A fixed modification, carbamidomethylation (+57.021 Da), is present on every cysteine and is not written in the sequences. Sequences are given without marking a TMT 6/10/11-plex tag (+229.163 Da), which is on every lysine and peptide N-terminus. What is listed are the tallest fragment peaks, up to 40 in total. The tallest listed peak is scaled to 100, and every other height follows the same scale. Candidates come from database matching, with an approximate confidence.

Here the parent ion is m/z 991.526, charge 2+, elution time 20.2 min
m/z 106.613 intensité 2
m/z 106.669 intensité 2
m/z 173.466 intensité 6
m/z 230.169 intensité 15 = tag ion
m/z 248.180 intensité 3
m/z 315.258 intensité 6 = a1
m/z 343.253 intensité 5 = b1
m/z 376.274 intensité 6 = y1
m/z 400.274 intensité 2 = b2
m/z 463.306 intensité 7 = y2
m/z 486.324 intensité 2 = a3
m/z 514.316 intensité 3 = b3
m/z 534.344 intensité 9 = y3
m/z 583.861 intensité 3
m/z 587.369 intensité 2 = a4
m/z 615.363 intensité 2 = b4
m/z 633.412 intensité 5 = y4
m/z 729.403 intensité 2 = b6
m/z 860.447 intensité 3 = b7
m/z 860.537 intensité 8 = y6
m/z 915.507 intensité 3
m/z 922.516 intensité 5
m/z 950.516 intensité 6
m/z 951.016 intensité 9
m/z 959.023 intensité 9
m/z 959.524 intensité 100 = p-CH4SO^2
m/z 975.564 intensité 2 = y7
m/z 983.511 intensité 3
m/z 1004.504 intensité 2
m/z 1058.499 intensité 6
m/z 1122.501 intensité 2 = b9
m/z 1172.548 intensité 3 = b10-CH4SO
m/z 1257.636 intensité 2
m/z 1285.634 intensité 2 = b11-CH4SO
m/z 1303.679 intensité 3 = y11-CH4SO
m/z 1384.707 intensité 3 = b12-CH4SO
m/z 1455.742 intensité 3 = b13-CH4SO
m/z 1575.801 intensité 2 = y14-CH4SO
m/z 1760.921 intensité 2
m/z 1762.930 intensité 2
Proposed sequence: IGNTGGMM(ox)DNIVASK (prob. 95%)
Modifications: oxidation on M8; Formula: C77[13C]8H146N20[15N]2O27S2; Calculated monoisotopic mass: 1981.0378 Da; Backbone bonds with an ion: 12 of 14; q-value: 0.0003; Taxon: Chaetomium thermophilum; Measured neutral mass: 1981.037 Da

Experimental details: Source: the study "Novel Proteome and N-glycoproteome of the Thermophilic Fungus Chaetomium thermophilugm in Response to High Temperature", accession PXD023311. Organism: Thermochaetoides thermophila. Recorded for this sample: strain: CGMCC 3.17990; material: mycelium; medium: CCM medium; time: 3 days growth; temperature: 30, 50 and 55 °C mixed in one TMT set; fraction: 8. The digest was prepared with trypsin. The instrument in this experiment was Q Exactive Plus; ions were fragmented by HCD.